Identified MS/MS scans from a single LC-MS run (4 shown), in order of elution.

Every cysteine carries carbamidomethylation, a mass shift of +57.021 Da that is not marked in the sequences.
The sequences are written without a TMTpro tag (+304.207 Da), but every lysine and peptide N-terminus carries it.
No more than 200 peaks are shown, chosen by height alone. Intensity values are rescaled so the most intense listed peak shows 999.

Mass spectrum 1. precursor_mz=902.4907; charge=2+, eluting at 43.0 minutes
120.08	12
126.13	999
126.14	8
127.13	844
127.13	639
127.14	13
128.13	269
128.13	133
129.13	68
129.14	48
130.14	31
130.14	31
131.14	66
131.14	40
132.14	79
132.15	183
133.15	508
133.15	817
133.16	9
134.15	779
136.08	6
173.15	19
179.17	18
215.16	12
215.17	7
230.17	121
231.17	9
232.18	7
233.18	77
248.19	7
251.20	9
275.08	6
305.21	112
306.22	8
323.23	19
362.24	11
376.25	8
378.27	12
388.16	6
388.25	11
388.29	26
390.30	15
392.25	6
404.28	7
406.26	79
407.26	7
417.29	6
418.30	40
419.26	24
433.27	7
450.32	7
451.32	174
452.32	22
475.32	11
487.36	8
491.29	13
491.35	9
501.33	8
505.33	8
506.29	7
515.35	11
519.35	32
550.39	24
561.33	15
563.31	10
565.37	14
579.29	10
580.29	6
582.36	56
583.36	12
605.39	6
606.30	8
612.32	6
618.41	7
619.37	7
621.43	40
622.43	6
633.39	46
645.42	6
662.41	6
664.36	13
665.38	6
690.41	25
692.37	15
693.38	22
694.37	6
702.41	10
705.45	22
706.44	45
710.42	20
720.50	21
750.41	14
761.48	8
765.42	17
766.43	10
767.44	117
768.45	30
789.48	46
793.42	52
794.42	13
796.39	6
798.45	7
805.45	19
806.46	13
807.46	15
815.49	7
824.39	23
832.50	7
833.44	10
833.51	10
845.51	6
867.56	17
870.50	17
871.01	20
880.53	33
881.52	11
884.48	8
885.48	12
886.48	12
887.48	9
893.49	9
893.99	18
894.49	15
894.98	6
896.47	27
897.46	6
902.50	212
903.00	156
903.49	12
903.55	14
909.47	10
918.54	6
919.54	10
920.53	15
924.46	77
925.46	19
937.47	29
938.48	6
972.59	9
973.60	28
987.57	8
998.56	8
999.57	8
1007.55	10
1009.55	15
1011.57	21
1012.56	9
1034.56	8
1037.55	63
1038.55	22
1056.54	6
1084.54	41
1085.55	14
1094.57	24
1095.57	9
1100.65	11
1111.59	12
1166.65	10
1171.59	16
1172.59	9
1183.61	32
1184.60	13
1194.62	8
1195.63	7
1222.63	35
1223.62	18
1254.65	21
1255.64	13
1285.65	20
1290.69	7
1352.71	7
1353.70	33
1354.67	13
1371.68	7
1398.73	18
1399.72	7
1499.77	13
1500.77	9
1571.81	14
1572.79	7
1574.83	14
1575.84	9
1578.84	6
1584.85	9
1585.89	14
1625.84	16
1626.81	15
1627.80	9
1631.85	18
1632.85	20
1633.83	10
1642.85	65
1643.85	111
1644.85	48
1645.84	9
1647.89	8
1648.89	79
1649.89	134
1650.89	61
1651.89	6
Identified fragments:
ion	m/z
y1	451.32
y2	582.36
y3	710.42
y4	767.44
y5	880.53
y6	1011.57
y6++	506.29
y7	1171.59
y8	1285.65
y9	1398.73
b1	406.26
b2	519.35
b3	633.39
b4	793.42
b5	924.46
b6	1037.55
b7	1094.57
b8	1222.63
y4-NH3	750.41
b2-H2O	501.33
a1	378.27
a2	491.35
a3	605.39
a4	765.42
a5	896.47
a6	1009.55
parent-H2O++	893.49
parent++	902.50
internal LNC	388.16
whole tag	305.21
tag reporter	126.13
tag reporter	127.13
tag reporter	127.13
tag reporter	127.14
tag reporter	128.13
tag reporter	128.13
tag reporter	129.13
tag reporter	129.14
tag reporter	130.14
tag reporter	130.14
tag reporter	131.14
tag reporter	131.14
tag reporter	132.14
tag reporter	132.15
tag reporter	133.15
tag reporter	133.15
tag reporter	134.15
whole tag M+1	306.22
b1 M+1	407.26
y1 M+1	452.32
y2 M+1	583.36
a4 M+1	766.43
y4 M+1	768.45
parent-H2O++ M+1	893.99
parent++ M+1	903.00
b5 M+1	925.46
y6 M+1	1012.56
b6 M+1	1038.55
b7 M+1	1095.57
y7 M+1	1172.59
b8 M+1	1223.62
y9 M+1	1399.72
Best hit: TLNCMIGQMK
Reliability: 0.99
Taxon: Homo sapiens

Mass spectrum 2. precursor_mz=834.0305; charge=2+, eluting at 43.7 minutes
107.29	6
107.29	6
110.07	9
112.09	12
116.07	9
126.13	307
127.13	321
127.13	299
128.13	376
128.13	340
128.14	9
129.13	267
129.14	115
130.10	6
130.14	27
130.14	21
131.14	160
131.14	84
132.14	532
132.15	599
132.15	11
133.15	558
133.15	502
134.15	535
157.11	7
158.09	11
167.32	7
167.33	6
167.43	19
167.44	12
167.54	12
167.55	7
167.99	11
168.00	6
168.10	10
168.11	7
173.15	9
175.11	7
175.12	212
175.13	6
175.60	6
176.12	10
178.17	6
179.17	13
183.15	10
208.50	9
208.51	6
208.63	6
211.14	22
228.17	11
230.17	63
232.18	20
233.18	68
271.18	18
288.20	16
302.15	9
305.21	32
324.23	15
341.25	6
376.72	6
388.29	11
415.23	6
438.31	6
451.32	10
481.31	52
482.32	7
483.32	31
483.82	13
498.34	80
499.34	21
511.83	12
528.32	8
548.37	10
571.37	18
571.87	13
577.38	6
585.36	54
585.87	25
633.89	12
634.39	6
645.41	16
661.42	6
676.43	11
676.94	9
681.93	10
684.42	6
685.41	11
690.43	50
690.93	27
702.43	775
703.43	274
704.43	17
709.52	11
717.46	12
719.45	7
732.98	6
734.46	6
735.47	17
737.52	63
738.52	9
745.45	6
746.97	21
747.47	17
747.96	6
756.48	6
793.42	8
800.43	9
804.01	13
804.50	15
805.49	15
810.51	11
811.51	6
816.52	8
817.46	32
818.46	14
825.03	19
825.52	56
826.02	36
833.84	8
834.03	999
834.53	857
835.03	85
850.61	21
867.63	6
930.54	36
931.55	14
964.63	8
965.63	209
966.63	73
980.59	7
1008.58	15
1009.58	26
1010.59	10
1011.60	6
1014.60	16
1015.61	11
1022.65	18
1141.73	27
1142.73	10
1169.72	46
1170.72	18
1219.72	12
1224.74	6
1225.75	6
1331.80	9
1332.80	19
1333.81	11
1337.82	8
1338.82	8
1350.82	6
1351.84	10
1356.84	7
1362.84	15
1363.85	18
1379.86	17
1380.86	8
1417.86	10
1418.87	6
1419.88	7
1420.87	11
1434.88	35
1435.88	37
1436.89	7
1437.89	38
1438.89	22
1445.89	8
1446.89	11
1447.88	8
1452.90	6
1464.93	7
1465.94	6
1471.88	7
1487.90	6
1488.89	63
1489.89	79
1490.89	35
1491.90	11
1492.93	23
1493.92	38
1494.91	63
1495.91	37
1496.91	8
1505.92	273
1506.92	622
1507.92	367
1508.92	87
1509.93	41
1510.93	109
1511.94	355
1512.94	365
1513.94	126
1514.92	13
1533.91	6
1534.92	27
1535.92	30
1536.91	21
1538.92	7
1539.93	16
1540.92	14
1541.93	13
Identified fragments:
ion	m/z
y1	175.12
y2	288.20
y4	498.34
y5	645.41
y6	702.43
y7	817.46
y8	930.54
b1	737.52
b2	850.61
b3	965.63
b4	1022.65
b4++	511.83
b5	1169.72
b5++	585.36
b6++	633.89
b7	1379.86
b7++	690.43
b8	1492.93
b8++	746.97
y1-H2O	157.11
y1-NH3	158.09
y2-NH3	271.18
y4-NH3	481.31
y6-NH3	685.41
y7-NH3	800.43
b7-NH3	1362.84
a1	709.52
a5	1141.73
parent-H2O++	825.03
parent-NH3++	825.52
parent++	834.03
internal GFP	302.15
internal PLL	324.23
internal GFPL	415.23
imm. R-NH3	112.09
whole tag	305.21
tag reporter	126.13
tag reporter	127.13
tag reporter	127.13
tag reporter	128.13
tag reporter	128.13
tag reporter	128.14
tag reporter	129.13
tag reporter	129.14
tag reporter	130.14
tag reporter	130.14
tag reporter	131.14
tag reporter	131.14
tag reporter	132.14
tag reporter	132.15
tag reporter	132.15
tag reporter	133.15
tag reporter	133.15
tag reporter	134.15
y1 M+1	176.12
y4-NH3 M+1	482.32
y4 M+1	499.34
b5++ M+1	585.87
b6++ M+1	634.39
b7++ M+1	690.93
y6 M+1	703.43
y6 M+2	704.43
b1 M+1	738.52
b8++ M+1	747.47
y7 M+1	818.46
parent-NH3++ M+1	826.02
parent++ M+1	834.53
parent++ M+2	835.03
y8 M+1	931.55
b3 M+1	966.63
a5 M+1	1142.73
b5 M+1	1170.72
b7-NH3 M+1	1363.85
b7 M+1	1380.86
b8 M+1	1493.92
b8 M+2	1494.91
b8 M+3	1495.91
Best hit: KLDGFPLLR
Reliability: 0.99
Taxon: Homo sapiens

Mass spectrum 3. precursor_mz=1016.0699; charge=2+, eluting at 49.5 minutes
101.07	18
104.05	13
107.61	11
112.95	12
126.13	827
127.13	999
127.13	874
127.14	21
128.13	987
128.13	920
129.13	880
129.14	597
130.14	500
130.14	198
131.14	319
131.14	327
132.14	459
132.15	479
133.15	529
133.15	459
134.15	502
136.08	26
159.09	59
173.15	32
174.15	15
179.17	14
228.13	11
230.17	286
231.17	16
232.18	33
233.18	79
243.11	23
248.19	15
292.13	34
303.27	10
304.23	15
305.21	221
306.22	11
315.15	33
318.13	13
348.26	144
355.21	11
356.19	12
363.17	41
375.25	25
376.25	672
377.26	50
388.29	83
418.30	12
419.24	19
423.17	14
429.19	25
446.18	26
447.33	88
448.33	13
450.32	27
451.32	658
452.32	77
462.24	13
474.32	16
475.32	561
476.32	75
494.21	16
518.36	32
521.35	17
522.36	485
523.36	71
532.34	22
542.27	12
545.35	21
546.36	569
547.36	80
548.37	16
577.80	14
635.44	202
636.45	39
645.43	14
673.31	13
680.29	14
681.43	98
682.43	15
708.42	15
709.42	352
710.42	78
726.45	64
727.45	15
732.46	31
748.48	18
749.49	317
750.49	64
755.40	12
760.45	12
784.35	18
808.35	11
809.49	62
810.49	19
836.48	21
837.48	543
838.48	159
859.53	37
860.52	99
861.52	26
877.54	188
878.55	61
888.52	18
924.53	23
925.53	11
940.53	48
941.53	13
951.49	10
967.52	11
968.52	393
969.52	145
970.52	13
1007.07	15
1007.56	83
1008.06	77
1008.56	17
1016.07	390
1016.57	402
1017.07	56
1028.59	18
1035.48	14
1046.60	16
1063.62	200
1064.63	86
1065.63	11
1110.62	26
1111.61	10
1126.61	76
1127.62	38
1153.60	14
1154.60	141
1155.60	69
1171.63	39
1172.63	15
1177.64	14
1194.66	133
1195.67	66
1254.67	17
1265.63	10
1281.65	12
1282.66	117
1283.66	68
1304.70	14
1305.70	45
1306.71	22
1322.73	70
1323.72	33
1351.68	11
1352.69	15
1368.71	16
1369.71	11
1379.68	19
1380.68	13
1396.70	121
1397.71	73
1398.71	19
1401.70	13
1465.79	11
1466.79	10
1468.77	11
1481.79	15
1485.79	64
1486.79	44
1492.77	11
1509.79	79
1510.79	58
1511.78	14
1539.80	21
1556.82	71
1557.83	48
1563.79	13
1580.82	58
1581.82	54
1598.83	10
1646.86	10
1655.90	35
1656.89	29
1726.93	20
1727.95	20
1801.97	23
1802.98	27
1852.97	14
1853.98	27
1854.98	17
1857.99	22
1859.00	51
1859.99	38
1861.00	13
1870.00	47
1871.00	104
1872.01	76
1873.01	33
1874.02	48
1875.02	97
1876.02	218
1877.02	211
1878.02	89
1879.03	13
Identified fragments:
ion	m/z
y1	451.32
y2	522.36
y3	635.44
y4	749.49
y5	877.54
y6	1063.62
y7	1194.66
y8	1322.73
y9	1485.79
y10	1556.82
y11	1655.90
b1	376.25
b2	475.32
b3	546.36
b4	709.42
b5	837.48
b6	968.52
b7	1154.60
b8	1282.66
b9	1396.70
b10	1509.79
b11	1580.82
y4-NH3	732.46
y5-NH3	860.52
y6-NH3	1046.60
y7-NH3	1177.64
y8-NH3	1305.70
y9-NH3	1468.77
y10-NH3	1539.80
b6-NH3	951.49
b8-NH3	1265.63
b9-NH3	1379.68
b10-NH3	1492.77
b11-NH3	1563.79
a1	348.26
a2	447.33
a3	518.36
a4	681.43
a5	809.49
a6	940.53
a7	1126.61
a8	1254.67
a9	1368.71
a10	1481.79
parent-H2O++	1007.07
parent-NH3++	1007.56
parent++	1016.07
internal NL	228.13
internal QN	243.11
internal YQ	292.13
internal WQ	315.15
internal MW	318.13
internal QNL	356.19
internal AYQ	363.17
internal YQM	423.17
internal WQN	429.19
internal QMW	446.18
internal VAYQ	462.24
internal AYQM	494.21
internal WQNL	542.27
imm. Q	101.07
imm. M	104.05
imm. Y	136.08
imm. W	159.09
whole tag	305.21
tag reporter	126.13
tag reporter	127.13
tag reporter	127.13
tag reporter	127.14
tag reporter	128.13
tag reporter	128.13
tag reporter	129.13
tag reporter	129.14
tag reporter	130.14
tag reporter	130.14
tag reporter	131.14
tag reporter	131.14
tag reporter	132.14
tag reporter	132.15
tag reporter	133.15
tag reporter	133.15
tag reporter	134.15
whole tag M+1	306.22
b1 M+1	377.26
a2 M+1	448.33
y1 M+1	452.32
b2 M+1	476.32
y2 M+1	523.36
b3 M+1	547.36
y3 M+1	636.45
a4 M+1	682.43
b4 M+1	710.42
y4 M+1	750.49
a5 M+1	810.49
b5 M+1	838.48
y5-NH3 M+1	861.52
y5 M+1	878.55
a6 M+1	941.53
b6 M+1	969.52
b6 M+2	970.52
parent-NH3++ M+1	1008.06
parent-NH3++ M+2	1008.56
parent++ M+1	1016.57
parent++ M+2	1017.07
y6 M+1	1064.63
y6 M+2	1065.63
a7 M+1	1127.62
b7 M+1	1155.60
y7 M+1	1195.67
b8 M+1	1283.66
y8-NH3 M+1	1306.71
y8 M+1	1323.72
a9 M+1	1369.71
b9-NH3 M+1	1380.68
b9 M+1	1397.71
b9 M+2	1398.71
y9 M+1	1486.79
b10 M+1	1510.79
b10 M+2	1511.78
y10 M+1	1557.83
b11 M+1	1581.82
y11 M+1	1656.89
Best hit: AVAYQMWQNLAK
Reliability: 0.99
Taxon: Homo sapiens

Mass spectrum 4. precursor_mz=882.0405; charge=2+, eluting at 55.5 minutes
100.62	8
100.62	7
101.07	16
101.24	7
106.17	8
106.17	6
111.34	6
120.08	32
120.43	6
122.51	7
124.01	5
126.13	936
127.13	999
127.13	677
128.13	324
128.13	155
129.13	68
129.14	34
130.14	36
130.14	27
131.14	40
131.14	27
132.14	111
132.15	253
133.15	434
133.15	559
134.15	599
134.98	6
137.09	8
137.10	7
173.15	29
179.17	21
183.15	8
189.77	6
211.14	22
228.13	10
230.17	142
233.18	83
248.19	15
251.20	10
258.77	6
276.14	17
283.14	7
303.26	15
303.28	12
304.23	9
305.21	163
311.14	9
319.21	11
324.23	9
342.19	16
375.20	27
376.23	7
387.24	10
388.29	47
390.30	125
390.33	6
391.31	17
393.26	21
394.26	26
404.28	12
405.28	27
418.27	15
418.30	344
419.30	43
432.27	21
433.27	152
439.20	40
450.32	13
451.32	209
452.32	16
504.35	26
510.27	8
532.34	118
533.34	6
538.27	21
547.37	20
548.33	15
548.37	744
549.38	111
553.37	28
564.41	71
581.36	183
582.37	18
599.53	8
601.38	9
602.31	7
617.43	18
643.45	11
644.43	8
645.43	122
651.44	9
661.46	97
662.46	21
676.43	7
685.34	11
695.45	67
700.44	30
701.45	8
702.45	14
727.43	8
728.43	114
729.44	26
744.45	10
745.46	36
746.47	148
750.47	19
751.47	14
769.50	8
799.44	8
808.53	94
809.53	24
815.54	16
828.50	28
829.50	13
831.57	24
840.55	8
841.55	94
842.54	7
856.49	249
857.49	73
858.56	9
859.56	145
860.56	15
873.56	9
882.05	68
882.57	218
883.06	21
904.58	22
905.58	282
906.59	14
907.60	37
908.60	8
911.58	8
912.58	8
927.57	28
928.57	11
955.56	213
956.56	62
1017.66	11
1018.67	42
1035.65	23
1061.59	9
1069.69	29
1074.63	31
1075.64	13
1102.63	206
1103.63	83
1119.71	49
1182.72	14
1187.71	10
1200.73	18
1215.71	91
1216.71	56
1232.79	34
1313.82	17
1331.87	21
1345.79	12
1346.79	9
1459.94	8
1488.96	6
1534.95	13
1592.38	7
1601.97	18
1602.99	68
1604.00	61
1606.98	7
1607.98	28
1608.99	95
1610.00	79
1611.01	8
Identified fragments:
ion	m/z
y1	451.32
y2	548.37
y3	661.46
y4	808.53
y5	907.60
y6	1035.65
y7	1182.72
y8	1345.79
b1	418.30
b2	581.36
b3	728.43
b4	856.49
b5	955.56
b6	1102.63
b7	1215.71
y3-H2O	643.45
y3-NH3	644.43
a1	390.30
a2	553.37
a3	700.44
a4	828.50
a5	927.57
a6	1074.63
a7	1187.71
internal LP-CO	183.15
internal LP	211.14
internal QV	228.13
internal FQ	276.14
internal YF-CO	283.14
internal YF	311.14
internal FQV	375.20
internal YFQ	439.20
internal YFQV	538.27
imm. Q	101.07
imm. F	120.08
whole tag	305.21
tag reporter	126.13
tag reporter	127.13
tag reporter	127.13
tag reporter	128.13
tag reporter	128.13
tag reporter	129.13
tag reporter	129.14
tag reporter	130.14
tag reporter	130.14
tag reporter	131.14
tag reporter	131.14
tag reporter	132.14
tag reporter	132.15
tag reporter	133.15
tag reporter	133.15
tag reporter	134.15
a1 M+1	391.31
b1 M+1	419.30
y1 M+1	452.32
y2 M+1	549.38
b2 M+1	582.37
y3 M+1	662.46
a3 M+1	701.45
y4 M+1	809.53
a4 M+1	829.50
b4 M+1	857.49
y5 M+1	908.60
a5 M+1	928.57
b5 M+1	956.56
a6 M+1	1075.64
b6 M+1	1103.63
b7 M+1	1216.71
y8 M+1	1346.79
Best hit: IYFQVFLPK
Reliability: 0.99
Taxon: Homo sapiens

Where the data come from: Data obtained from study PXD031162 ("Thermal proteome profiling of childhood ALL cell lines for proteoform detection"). Source organism: Homo sapiens. Recorded for this sample: material: cells; health: childhood B cell precursor acute lymphoblastic leukemia; extract: soluble protein after heat treatment; fraction: 56. Digestion protease: trypsin. Acquisition details: instrument Q Exactive HF, fragmentation HCD.